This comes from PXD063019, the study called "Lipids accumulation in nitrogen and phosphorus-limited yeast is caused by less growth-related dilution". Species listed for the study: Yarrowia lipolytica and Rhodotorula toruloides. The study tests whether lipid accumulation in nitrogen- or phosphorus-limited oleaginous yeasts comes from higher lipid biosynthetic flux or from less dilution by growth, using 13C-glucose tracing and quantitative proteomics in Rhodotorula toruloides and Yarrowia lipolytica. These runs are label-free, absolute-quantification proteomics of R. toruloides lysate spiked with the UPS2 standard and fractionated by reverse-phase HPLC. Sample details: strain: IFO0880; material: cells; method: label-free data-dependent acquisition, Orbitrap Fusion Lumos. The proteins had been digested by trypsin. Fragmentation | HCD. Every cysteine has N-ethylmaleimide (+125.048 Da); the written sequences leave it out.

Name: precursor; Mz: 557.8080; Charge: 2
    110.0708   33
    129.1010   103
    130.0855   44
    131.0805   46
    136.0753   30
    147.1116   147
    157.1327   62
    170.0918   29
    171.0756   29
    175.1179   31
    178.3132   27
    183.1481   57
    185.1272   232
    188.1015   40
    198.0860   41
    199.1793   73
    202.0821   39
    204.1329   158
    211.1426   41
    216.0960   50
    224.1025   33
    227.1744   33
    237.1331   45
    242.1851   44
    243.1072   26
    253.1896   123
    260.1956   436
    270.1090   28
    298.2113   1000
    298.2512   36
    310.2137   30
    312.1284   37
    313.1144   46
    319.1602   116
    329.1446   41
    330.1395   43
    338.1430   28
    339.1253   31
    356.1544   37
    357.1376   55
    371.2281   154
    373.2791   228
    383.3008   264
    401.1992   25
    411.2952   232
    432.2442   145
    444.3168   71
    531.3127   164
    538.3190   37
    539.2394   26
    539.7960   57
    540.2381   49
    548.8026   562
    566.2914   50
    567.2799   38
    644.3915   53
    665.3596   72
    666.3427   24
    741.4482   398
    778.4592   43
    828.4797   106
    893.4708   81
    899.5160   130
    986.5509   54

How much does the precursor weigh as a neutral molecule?
1113.601 Da, obtained as 2 × (m/z − 1.00728).

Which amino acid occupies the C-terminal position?
K, lysine.

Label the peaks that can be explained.
129.10 y1-H2O | 130.09 y1-NH3 | 147.11 y1 | 183.15 internal-PI-CO | 188.10 a2 | 198.09 b2-H2O | 204.13 y2 | 211.14 internal-PI | 216.10 b2 | 270.11 b3-NH3 | 310.21 internal-PIV | 319.16 y3 | 356.15 b4-H2O | 357.14 b4-NH3 | 371.23 y7^2 | 432.24 y4 | 531.31 y5 | 538.32 internal-PIVID | 548.80 precursor-H2O^2 | 566.29 b6-H2O | 567.28 b6-NH3 | 644.39 y6 | 665.36 b7-H2O | 666.34 b7-NH3 | 741.45 y7 | 828.48 y8 | 893.47 b9-H2O | 899.52 y9 | 986.55 y10

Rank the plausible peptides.
QSASPIVIDGK (99%)

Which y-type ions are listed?
y1, y2, y3, y4, y5, y6, y7, y8, y9 and y10.